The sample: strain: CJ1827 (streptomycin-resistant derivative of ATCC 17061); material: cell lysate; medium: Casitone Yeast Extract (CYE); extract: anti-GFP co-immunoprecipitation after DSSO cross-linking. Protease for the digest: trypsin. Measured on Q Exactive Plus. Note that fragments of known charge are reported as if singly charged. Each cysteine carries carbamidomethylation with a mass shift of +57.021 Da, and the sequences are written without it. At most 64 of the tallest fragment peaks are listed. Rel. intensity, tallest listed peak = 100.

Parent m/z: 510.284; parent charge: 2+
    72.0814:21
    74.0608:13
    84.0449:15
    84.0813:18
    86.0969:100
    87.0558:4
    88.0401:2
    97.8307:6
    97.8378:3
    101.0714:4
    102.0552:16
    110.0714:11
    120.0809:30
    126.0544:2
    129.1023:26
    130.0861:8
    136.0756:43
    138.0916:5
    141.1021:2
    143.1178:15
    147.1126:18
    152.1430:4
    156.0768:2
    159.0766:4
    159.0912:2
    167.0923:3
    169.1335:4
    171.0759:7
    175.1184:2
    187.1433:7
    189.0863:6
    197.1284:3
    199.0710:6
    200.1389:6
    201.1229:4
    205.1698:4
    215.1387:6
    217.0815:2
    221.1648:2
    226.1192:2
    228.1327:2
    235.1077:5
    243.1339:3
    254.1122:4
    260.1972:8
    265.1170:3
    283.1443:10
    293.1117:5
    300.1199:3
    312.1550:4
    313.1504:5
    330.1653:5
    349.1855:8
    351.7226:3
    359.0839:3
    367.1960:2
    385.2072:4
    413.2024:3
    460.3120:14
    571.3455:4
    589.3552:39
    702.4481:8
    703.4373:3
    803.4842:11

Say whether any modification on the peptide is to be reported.
No.

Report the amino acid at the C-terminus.
That is lysine (K).

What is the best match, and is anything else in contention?
ESTIESLIK
ID confidence: very strong, 99%
Close rivals: n/a

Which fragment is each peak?
74.0608 [imm T]; 84.0449 [imm E-H2O]; 84.0813 [imm K-NH3]; 86.0969 [imm L/I]; 102.0552 [a1]; 129.1023 [y1-H2O]; 130.0861 [y1-NH3]; 147.1126 [y1]; 187.1433 [int(TI-CO)]; 189.0863 [a2]; 197.1284 [int(TI-H2O)]; 199.0710 [b2-H2O]; 201.1229 [int(SL)]; 215.1387 [int(TI)]; 217.0815 [b2]; 243.1339 [int(IE)]; 260.1972 [y2]; 300.1199 [b3-H2O]; 312.1550 [int(IES-H2O)]; 330.1653 [int(IES)]; 351.7226 [y6^2]; 413.2024 [b4-H2O]; 460.3120 [y4]; 571.3455 [y5-H2O]; 589.3552 [y5]; 803.4842 [y7]

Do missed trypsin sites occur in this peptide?
Missed sites: 0.

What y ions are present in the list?
y1, y2, y4, y5, y6 and y7.

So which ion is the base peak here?
The m/z 86.0969 peak is imm L/I, meaning the immonium ion of leucine or isoleucine.

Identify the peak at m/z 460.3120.
Peak at m/z 460.3120, assigned y4: the last 4 residues (SLIK), charge 1+.